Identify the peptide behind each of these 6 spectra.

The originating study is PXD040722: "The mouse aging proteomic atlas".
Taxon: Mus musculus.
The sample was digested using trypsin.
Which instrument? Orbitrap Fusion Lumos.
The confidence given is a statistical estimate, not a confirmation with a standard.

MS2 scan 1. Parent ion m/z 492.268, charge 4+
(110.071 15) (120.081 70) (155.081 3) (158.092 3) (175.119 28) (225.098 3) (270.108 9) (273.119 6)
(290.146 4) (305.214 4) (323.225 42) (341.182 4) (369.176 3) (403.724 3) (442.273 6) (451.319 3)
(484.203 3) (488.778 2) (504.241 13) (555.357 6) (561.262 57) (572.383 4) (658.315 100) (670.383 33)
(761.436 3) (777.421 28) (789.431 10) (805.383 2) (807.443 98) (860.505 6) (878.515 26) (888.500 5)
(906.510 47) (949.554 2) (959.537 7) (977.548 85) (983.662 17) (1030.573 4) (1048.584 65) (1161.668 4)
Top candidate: [TMTpro]-HLDHVAALFPGDVDR - very high
Peak labels: 110.07 -> immonium H; 120.08 -> immonium F; 155.08 -> int(PG); 158.09 -> y1-NH3; 175.12 -> y1; 270.11 -> int(PGD); 273.12 -> y2-NH3; 290.15 -> y2; 305.21 -> tag ion; 369.18 -> int(PGDV); 442.27 -> b1; 484.20 -> int(PGDVD); 504.24 -> y4; 555.36 -> b2; 561.26 -> y5; 658.32 -> y6; 670.38 -> b3; 805.38 -> y7; 807.44 -> b4; 878.52 -> a5; 888.50 -> b5-H2O; 906.51 -> b5; 949.55 -> a6; 959.54 -> b6-H2O; 977.55 -> b6; 1030.57 -> b7-H2O; 1048.58 -> b7; 1161.67 -> b8

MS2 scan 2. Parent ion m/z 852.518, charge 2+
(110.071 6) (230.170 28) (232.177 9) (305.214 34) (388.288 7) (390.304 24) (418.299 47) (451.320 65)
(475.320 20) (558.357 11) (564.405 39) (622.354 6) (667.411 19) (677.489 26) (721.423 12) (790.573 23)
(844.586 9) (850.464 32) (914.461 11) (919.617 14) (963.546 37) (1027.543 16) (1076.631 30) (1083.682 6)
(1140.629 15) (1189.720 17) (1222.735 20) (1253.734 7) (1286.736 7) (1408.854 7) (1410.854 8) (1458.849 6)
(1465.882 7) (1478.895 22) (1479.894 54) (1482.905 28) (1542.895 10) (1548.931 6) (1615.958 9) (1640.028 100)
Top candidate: [TMTpro]-LGM[Oxidation]YELLLK[TMTpro] - very high
Peak labels: 305.21 -> tag ion; 390.30 -> a1; 418.30 -> b1; 451.32 -> y1; 475.32 -> b2; 558.36 -> b3-CH4SO; 564.41 -> y2; 622.35 -> b3; 677.49 -> y3; 721.42 -> b4-CH4SO; 790.57 -> y4; 850.46 -> b5-CH4SO; 914.46 -> b5; 919.62 -> y5; 963.55 -> b6-CH4SO; 1027.54 -> b6; 1076.63 -> b7-CH4SO; 1140.63 -> b7; 1189.72 -> b8-CH4SO; 1222.74 -> y8-CH4SO; 1286.74 -> y8

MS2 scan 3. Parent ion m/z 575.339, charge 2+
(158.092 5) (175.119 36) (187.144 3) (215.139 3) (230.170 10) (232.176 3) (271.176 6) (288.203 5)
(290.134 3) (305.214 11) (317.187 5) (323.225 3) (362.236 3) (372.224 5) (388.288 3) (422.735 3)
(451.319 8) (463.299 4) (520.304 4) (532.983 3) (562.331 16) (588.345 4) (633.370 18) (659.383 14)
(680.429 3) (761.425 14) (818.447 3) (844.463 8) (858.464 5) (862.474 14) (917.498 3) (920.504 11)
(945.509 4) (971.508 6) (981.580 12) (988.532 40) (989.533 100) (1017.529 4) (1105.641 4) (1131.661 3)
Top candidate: [TMTpro]-WAAQTIR - very high
Peak labels: 158.09 -> y1-NH3; 175.12 -> y1; 271.18 -> y2-NH3; 288.20 -> y2; 305.21 -> tag ion; 372.22 -> y3-NH3; 463.30 -> a1; 562.33 -> b2; 588.35 -> y5; 633.37 -> b3; 659.38 -> y6; 761.43 -> b4; 844.46 -> b5-H2O; 862.47 -> b5

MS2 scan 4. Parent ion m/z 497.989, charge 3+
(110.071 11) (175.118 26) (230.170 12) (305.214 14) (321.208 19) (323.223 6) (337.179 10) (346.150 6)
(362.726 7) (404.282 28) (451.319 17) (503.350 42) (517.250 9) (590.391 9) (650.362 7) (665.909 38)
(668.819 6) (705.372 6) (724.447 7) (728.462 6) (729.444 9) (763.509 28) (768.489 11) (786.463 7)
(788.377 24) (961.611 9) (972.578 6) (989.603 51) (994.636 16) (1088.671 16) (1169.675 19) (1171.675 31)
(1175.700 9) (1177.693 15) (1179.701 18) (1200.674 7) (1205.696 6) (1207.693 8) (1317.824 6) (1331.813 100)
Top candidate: [TMTpro]-VVPEGVK[TMTpro]R - very high
Peak labels: 175.12 -> y1; 305.21 -> tag ion; 404.28 -> b1; 503.35 -> b2; 590.39 -> y2-NH3; 729.44 -> b4; 763.51 -> y4; 786.46 -> b5; 972.58 -> y6-NH3; 989.60 -> y6; 1088.67 -> y7; 1317.82 -> b7

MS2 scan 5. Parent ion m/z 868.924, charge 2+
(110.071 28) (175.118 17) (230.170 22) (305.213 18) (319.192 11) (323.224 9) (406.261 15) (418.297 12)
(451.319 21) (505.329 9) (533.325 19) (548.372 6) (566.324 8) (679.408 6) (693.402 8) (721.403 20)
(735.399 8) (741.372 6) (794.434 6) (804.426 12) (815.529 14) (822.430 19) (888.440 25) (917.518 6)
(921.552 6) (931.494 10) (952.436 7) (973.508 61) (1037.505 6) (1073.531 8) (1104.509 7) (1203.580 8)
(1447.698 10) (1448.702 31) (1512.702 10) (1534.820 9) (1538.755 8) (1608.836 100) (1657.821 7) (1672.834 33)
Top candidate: [+304.2071]-TVTDM[+15.9949]LM[+15.9949]TIC[+45.9877]AR - high
Peak labels: 175.12 -> y1; 305.21 -> tag ion; 406.26 -> b1; 505.33 -> b2; 721.40 -> b4; 952.44 -> y8-CH4SO

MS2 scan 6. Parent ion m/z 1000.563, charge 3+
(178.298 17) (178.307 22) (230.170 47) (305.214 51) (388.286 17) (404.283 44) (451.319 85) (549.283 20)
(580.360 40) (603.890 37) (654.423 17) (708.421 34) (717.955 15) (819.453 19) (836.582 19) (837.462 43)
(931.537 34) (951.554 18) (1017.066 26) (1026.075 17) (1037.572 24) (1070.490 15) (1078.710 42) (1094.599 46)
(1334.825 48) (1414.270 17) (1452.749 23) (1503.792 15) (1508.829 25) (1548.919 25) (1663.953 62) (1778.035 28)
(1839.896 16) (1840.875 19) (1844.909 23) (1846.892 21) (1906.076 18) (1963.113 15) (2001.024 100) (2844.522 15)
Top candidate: [TMTpro]-VK[TMTpro]LEQQVDDLEGSLEQEK[TMTpro] - very high
Peak labels: 305.21 -> tag ion; 404.28 -> b1; 451.32 -> y1; 580.36 -> y2; 603.89 -> b5 2+; 708.42 -> y3; 819.45 -> y4-H2O; 836.58 -> b2; 837.46 -> y4; 1037.57 -> y6; 1078.71 -> b4; 1094.60 -> y7; 1334.83 -> b6; 1548.92 -> b8; 1663.95 -> b9; 1906.08 -> b11; 1963.11 -> b12